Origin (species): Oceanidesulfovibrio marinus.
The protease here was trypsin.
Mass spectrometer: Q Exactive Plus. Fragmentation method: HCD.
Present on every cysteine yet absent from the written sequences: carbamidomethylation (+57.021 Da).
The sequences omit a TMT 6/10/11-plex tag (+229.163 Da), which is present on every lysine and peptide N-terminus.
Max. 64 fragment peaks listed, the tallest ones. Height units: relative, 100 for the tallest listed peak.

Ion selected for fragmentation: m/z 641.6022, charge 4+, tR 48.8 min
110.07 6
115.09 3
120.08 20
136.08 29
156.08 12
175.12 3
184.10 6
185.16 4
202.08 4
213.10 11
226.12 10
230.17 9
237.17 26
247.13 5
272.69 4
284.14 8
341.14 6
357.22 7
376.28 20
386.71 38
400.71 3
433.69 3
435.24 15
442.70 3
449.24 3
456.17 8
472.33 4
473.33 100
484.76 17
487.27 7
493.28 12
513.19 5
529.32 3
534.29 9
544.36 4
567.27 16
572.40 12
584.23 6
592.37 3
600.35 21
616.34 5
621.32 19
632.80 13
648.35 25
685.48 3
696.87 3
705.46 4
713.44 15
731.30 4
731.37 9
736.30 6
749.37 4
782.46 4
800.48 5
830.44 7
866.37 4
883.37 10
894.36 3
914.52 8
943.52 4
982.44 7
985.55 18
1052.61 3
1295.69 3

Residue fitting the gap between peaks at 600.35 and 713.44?
Gap 113.09: leucine or isoleucine (L/I), residue mass 113.08.

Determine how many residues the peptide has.
Length: 19 residues.

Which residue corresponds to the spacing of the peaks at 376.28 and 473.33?
Observed 97.05, residue mass 97.05, matched to proline (P).

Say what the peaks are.
y1 (376.28), y2 (473.33), y2^2 (237.17), y3 (572.40), y4 (685.48), b2 (487.27), b3 (600.35), b4 (713.44), b6 (914.52), b7 (985.55), b5-H2O (782.46), internal-SN (202.08), internal-PQ (226.12), internal-PQD (341.14), internal-PQDD (456.17), internal-PQDDG (513.19), internal-PQDDGA (584.23), imm(F) (120.08), imm(Y) (136.08), whole tag (230.17)

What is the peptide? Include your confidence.
EQILSNAPQDDGAFYIVPK
Conf.: 0.99
Next best: none
Further peaks fit a co-eluting peptide: M[Oxidation]DDEFVLVDEALQR (3+, m/z 642.32): y1 (175.12), y5 (616.34), y6 (731.37), b4 (736.30), y7 (830.44), b5 (883.37), y8 (943.52), b6 (982.44)